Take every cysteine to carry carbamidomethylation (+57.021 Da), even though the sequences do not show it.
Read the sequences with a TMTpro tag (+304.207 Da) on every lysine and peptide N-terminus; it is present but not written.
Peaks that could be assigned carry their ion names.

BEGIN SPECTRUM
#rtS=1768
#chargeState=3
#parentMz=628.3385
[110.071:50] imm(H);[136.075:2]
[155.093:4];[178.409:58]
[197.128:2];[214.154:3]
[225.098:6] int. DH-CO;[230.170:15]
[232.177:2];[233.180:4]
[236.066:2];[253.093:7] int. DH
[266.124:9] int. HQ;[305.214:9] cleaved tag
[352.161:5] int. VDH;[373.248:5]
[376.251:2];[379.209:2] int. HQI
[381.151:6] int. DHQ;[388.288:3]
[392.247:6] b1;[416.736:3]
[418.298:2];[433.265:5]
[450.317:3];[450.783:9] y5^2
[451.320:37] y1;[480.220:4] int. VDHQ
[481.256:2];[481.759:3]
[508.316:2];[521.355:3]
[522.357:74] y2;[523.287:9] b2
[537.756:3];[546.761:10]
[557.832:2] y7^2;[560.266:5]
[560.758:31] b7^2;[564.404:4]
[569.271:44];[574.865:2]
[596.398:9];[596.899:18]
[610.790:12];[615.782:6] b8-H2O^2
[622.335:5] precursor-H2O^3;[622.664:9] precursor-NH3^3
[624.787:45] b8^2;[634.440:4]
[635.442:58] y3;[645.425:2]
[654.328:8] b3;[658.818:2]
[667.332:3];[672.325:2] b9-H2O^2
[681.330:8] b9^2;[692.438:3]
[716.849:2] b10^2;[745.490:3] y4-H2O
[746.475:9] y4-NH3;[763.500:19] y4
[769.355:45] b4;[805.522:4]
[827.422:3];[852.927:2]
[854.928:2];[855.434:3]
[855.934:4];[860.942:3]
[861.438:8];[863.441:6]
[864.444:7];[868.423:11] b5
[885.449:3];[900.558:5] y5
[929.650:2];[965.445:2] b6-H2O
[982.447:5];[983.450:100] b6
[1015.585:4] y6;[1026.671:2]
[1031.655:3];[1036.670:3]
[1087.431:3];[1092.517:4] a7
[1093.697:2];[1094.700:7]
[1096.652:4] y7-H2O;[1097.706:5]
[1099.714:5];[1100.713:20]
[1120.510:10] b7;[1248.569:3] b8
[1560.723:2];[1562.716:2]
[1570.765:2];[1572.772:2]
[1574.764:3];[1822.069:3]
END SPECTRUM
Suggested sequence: SMMDVDHQIAK, high
Modifications: only the fixed ones
Calculated monoisotopic mass: 1881.9938 Da
Error: -0.1 ppm
Bonds covered: 10 of 10
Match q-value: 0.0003
Species: Homo sapiens
Observed mass: 1881.994 Da
Termini: one end was not made by the enzyme
Order taken from the database: none

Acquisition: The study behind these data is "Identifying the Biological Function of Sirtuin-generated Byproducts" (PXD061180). Organism of origin: Homo sapiens. The sample: strain: HCT116; material: cell lysate; extract: soluble fraction after 48-58 °C heat gradient; multiplexed treatments: water control, O-acetyl-ADP-ribose, ADP-ribose, nicotinamide, NAD, AMP (1 mM each). Digestion protease: trypsin. Instrument used: Orbitrap Fusion Lumos. Fragmentation used: HCD.